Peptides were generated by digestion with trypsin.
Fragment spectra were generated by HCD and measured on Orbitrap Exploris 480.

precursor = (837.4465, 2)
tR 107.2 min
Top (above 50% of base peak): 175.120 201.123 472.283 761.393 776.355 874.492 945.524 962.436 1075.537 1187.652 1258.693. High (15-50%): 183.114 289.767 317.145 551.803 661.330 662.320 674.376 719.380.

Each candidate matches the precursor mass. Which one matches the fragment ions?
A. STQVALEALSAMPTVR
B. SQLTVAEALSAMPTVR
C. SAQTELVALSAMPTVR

A: STQVALEALSAMPTVR. Matched b and y ions stand at 9 for A, 6 for B and 6 for C.

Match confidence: 0.99
Peaks accounted for: 761.39: y7, 1258.69: y12, 472.28: y4, 1187.65: y11, 945.52: y9, 874.49: y8, 175.12: y1, 201.12: int. LS, 674.38: y6, 183.11: int. LS-18, 317.15: b3